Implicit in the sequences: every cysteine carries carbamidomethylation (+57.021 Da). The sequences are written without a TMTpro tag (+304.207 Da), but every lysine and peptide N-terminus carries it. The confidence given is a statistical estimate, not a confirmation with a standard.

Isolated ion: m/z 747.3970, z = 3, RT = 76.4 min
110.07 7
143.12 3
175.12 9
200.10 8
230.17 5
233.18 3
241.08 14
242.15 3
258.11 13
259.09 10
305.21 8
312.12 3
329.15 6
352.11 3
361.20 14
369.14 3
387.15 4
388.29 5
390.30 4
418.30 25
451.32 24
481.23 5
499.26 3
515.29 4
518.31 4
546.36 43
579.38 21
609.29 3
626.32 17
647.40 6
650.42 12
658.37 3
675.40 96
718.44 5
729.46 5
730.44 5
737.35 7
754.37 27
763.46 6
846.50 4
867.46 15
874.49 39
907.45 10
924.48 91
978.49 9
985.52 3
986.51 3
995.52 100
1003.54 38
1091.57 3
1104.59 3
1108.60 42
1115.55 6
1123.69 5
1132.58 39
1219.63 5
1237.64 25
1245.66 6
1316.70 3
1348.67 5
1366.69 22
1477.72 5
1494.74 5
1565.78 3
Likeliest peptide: LQEAQEELAGLQQHWR
P(correct): 99%
Alternative assignments: none
Modified residues: only the fixed ones
Chemical formula: C92[13C]7H155N27[15N]2O30
Calculated mass: 2239.1670 Da
Explained intensity: 88%
Bond coverage: 14 of 15
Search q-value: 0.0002
Organism: Rattus norvegicus
Peaks accounted for: 110.07 (immonium H), 175.12 (y1), 200.10 (int. AQ), 241.08 (int. EE-H2O), 242.15 (int. LQ), 258.11 (int. QE), 259.09 (int. EE), 305.21 (tag ion), 329.15 (int. QEA), 361.20 (y2), 369.14 (int. QEE-H2O), 387.15 (int. QEE), 390.30 (a1), 418.30 (b1), 481.23 (y3-NH3), 546.36 (b2), 609.29 (y4-NH3), 626.32 (y4), 647.40 (a3), 658.37 (b3-NH3), 675.40 (b3), 737.35 (y5-NH3), 754.37 (y5), 846.50 (a5), 867.46 (y6), 874.49 (b5), 907.45 (y7-NH3), 924.48 (y7), 978.49 (y8-NH3), 985.52 (b6-H2O), 986.51 (b6-NH3), 995.52 (y8), 1003.54 (b6), 1091.57 (y9-NH3), 1104.59 (a7), 1108.60 (y9), 1115.55 (b7-NH3), 1132.58 (b7), 1219.63 (y10-H2O), 1237.64 (y10), 1245.66 (b8), 1316.70 (b9), 1348.67 (y11-H2O), 1366.69 (y11), 1477.72 (y12-NH3), 1494.74 (y12), 1565.78 (y13)

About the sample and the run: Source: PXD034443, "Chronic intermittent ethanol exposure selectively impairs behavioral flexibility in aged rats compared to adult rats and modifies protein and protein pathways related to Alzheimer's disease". Species: Rattus norvegicus. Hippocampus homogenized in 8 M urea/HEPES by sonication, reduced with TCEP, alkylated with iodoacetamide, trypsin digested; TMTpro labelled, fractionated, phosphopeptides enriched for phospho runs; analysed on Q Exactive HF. The sample: material: hippocampus; time: aged (70 weeks old at start); tmt mix: ethanol gavage and water gavage rats; fraction: 22. Digestion of the proteins employed trypsin. Spectra were acquired on Q Exactive HF.